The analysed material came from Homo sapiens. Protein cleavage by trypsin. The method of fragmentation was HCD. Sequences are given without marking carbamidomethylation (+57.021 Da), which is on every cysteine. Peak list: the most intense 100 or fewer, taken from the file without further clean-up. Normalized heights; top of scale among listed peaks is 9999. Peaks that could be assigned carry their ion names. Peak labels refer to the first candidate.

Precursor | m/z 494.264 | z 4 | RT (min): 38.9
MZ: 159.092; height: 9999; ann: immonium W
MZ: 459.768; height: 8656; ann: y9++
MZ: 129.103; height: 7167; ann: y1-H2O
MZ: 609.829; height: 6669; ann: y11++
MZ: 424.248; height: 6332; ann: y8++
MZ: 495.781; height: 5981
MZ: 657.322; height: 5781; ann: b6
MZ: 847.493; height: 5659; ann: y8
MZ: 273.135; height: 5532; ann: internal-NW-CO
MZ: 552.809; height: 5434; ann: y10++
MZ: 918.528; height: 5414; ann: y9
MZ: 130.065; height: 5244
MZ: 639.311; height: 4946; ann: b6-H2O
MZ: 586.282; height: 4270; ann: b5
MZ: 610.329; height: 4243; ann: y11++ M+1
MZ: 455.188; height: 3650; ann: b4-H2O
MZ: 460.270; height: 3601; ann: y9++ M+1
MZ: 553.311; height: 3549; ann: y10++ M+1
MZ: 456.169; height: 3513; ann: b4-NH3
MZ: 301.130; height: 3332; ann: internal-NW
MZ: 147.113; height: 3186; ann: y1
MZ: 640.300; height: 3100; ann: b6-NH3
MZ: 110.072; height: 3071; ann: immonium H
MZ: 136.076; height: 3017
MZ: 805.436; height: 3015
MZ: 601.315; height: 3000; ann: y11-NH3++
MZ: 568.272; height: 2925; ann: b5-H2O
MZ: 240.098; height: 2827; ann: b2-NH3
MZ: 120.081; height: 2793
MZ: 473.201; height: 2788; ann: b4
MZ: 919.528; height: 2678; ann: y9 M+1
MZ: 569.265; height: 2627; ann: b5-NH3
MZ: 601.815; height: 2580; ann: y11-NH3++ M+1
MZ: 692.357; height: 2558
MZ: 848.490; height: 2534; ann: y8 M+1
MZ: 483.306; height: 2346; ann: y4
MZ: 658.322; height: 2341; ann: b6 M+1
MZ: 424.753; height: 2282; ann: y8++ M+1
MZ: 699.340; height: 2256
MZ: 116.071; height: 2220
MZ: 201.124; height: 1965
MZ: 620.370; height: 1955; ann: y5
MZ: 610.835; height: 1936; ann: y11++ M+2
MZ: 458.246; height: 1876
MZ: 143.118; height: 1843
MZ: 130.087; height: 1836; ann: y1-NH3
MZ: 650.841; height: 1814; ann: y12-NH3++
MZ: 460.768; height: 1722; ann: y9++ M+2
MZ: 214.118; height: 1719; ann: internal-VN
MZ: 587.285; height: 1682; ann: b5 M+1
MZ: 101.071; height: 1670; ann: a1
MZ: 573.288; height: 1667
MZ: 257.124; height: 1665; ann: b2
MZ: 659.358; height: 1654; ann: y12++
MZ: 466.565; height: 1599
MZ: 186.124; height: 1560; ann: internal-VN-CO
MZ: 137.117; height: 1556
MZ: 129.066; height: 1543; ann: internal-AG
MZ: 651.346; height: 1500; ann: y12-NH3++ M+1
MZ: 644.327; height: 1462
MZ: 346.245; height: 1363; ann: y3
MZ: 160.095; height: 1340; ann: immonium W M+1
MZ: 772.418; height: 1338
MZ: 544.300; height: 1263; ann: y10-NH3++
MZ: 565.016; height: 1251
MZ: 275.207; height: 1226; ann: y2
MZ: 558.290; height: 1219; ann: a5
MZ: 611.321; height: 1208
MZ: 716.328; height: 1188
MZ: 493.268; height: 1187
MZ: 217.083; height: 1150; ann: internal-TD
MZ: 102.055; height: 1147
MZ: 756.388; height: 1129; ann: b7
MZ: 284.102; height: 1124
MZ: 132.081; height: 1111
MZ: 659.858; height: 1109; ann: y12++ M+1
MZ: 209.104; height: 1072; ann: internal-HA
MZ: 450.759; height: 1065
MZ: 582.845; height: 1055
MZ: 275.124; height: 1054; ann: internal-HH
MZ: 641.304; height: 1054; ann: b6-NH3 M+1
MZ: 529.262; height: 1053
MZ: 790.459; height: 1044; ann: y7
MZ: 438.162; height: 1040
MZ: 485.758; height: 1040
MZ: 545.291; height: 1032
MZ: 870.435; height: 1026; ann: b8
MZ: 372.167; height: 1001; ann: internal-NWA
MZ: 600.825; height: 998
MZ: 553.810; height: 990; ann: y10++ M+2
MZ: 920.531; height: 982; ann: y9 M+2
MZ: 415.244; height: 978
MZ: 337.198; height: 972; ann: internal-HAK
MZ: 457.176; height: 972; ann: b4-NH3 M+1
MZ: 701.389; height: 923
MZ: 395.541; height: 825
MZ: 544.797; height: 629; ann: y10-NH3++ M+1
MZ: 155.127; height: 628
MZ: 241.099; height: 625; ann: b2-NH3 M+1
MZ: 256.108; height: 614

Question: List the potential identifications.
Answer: QQTDIAVNWAGGLHHAKK (prob. 99%)

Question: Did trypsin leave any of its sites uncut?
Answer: The enzyme failed to cut after K17, giving a count of 1.

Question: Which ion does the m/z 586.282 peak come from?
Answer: The peak at m/z 586.282 comes from b5, that is, the first 5 residues (QQTDI), charge 1+.

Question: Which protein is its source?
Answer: Histone deacetylase 1 (HDAC1, Q13547), residues 127 to 144.

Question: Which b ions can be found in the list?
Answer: b2, b4, b5, b6, b7 and b8.